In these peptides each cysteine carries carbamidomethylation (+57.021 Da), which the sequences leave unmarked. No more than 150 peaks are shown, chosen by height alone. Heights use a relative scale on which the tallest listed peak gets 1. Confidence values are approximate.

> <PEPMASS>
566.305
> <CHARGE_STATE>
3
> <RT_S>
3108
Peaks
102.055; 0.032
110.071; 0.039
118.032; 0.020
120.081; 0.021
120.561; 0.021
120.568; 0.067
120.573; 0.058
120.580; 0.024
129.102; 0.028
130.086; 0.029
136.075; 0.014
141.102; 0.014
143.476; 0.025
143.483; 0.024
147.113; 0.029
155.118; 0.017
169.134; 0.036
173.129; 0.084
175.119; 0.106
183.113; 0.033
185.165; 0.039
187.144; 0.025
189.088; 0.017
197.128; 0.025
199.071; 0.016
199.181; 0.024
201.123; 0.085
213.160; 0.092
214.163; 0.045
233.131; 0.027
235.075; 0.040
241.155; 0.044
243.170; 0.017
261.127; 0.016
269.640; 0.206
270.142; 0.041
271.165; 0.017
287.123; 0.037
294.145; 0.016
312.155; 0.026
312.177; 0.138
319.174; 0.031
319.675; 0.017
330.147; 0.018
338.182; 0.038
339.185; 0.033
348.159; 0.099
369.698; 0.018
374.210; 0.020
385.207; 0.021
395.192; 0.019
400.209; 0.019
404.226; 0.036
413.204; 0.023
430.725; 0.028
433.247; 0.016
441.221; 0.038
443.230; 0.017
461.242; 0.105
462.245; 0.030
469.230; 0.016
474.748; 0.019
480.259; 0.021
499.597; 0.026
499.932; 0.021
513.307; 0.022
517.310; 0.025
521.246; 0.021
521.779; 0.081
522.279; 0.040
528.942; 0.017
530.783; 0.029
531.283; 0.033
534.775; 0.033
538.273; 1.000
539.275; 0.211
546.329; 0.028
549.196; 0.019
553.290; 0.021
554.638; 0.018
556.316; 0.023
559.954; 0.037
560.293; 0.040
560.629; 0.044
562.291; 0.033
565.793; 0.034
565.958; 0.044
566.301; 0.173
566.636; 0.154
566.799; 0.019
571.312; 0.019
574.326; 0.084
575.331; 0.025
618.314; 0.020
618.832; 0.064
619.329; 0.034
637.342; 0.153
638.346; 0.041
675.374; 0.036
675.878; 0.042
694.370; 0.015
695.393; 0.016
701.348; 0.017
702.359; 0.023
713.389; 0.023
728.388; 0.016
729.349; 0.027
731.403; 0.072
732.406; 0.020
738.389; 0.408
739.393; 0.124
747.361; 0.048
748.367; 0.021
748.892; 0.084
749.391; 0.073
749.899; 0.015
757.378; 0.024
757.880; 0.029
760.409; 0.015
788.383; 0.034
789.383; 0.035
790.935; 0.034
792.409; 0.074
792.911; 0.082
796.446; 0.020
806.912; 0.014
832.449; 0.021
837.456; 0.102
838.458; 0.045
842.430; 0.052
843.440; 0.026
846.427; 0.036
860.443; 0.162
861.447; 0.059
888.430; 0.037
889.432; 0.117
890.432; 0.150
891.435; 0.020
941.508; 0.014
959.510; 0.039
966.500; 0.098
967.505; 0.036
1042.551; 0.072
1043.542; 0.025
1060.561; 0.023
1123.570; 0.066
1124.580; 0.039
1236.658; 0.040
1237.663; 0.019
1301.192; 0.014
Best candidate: [Dimethyl]-LSM[Oxidation]IIEEVTVPEHR (confidence 90%)
Calculated monoisotopic mass: 1695.8866 Da; Intensity explained: 57%; Backbone bonds with an ion: 8 of 13; Observed mass: 1695.893 Da
Explained peaks: 102.055 imm(E), 110.071 imm(H), 169.134 int(VP-28), 173.129 int(VT-28), 175.119 y1, 183.113 int(VT-18), 197.128 int(VP), 201.123 int(VT), 235.075 int(SM[Oxidation]), 261.127 y4-17^2+, 269.640 y4^2+, 270.142 y4^2+ iso1, 312.177 y2, 319.174 y5^2+, 319.675 y5^2+ iso1, 330.147 int(SM[Oxidation]I-18), 348.159 int(SM[Oxidation]I), 369.698 y6^2+, 374.210 int(M[Oxidation]II), 441.221 y3, 461.242 int(SM[Oxidation]II), 462.245 int(SM[Oxidation]II) iso1, 474.748 y8-18^2+, 521.246 y4-17, 538.273 y4, 539.275 y4 iso1, 566.301 precursor^3+, 566.636 precursor^3+ iso1, 637.342 y5, 638.346 y5 iso1, 713.389 b6-18, 731.403 b6, 732.406 b6 iso1, 738.389 y6, 739.393 y6 iso1, 796.446 b7-64, 832.449 a7, 837.456 y7, 838.458 y7 iso1, 842.430 b7-18, 843.440 b7-18 iso1, 860.443 b7, 861.447 b7 iso1, 941.508 b8-18, 959.510 b8, 966.500 y8, 967.505 y8 iso1, 1042.551 b9-18, 1060.561 b9

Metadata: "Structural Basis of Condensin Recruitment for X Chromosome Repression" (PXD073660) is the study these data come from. Sample from Caenorhabditis elegans. The study asks how the C. elegans dosage compensation condensin IDC is recruited to the X chromosomes and identifies SDC-3 as an adaptor binding the DPY-27 elbow. Purified recombinant condensin IDC subcomplexes and SDC-3 fragments were cross-linked with BS3 and analysed by cross-linking mass spectrometry to support cryo-EM structural modelling. Conditions of this sample: treatment: BS3 cross-linking; dose: 0.5 mM BS3; extract: in-gel trypsin digest of cross-linked bands. The proteins were cleaved with trypsin. The instrument in this experiment was Orbitrap Ascend.